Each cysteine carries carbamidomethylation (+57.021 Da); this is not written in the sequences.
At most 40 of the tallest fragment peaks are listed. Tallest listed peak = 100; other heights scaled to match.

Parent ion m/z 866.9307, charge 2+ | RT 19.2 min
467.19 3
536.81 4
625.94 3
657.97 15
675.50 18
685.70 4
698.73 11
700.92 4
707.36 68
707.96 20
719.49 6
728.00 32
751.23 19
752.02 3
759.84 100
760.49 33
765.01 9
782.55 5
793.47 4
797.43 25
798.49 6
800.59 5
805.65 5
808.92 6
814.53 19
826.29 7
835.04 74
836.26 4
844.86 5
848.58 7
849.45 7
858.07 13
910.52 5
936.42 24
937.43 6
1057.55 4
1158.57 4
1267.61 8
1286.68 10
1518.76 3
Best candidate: TLPPSREEM[Oxidation]TKNQVS (confidence 0.98)
Precursor error: +0.4 ppm | Bonds covered: 8 of 14 | Measured neutral mass: 1731.847 Da | Peptide ends: one end was not made by the enzyme | Stretches of unproven order: T1-L2, P3-E8
Matched peaks:
467.19 3 unknown
536.81 4 unknown
625.94 3 unknown
657.97 15 unknown
675.50 18 unknown
685.70 4 unknown
698.73 11 unknown
700.92 4 b12 2+
707.36 68 unknown
707.96 20 unknown
719.49 6 unknown
728.00 32 unknown
751.23 19 unknown
752.02 3 unknown
759.84 100 y13 2+
760.49 33 unknown
765.01 9 b13 2+
782.55 5 unknown
793.47 4 unknown
797.43 25 unknown
798.49 6 unknown
800.59 5 unknown
805.65 5 unknown
808.92 6 unknown
814.53 19 b14 2+
826.29 7 unknown
835.04 74 unknown
836.26 4 unknown
844.86 5 unknown
848.58 7 unknown
849.45 7 unknown
858.07 13 prec-H2O 2+
910.52 5 b8
936.42 24 unknown
937.43 6 unknown
1057.55 4 b9
1158.57 4 b10
1267.61 8 unknown
1286.68 10 b11
1518.76 3 y13

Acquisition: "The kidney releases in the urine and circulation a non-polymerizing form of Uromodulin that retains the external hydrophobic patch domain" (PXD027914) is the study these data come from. Taxon: Homo sapiens. Recorded for this sample: method: Orbitrap Fusion Lumos, chymotrypsin digest, CID. Proteolysis: chymotrypsin. Fragmentation was done with CID. The fragment scans are low resolution (about ±0.5 m/z).